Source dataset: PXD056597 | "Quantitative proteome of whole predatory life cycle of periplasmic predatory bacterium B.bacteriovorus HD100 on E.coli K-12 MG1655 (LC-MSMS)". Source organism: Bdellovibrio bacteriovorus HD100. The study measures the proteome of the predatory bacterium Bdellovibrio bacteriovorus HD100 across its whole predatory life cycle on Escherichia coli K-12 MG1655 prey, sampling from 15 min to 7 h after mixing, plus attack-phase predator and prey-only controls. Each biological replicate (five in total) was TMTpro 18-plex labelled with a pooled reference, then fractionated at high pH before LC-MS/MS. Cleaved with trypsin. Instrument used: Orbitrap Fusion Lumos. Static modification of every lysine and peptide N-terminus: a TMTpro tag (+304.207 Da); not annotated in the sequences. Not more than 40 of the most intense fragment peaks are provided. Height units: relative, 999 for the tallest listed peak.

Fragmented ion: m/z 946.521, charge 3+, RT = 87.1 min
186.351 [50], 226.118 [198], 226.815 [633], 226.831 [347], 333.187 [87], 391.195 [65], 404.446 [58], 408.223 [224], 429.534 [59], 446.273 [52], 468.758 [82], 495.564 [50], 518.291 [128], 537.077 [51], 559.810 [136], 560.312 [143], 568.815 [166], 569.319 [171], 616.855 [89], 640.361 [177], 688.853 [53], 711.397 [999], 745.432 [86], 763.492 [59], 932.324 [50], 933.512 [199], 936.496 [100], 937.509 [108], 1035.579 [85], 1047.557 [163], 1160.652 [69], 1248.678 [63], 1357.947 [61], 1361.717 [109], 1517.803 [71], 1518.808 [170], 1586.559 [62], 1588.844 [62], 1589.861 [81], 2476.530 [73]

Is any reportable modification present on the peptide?
No.

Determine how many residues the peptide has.
It has 24 residues.

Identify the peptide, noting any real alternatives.
TYAAPQVTLAGVNSINPLYNLSAR (99%)

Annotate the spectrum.
226.118	internal-PQ
333.187	y3
391.195	internal-LYN
446.273	y4
560.312	y5
569.319	b2
640.361	b3
711.397	b4
933.512	y8
1035.579	b7
1047.557	y9
1160.652	y10
1361.717	y12
1517.803	y14
1588.844	y15
1589.861	y15 iso1

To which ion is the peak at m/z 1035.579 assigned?
That's b7 at m/z 1035.579, in other words the first 7 residues (TYAAPQV), charge 1+.

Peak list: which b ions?
b2, b3, b4 and b7.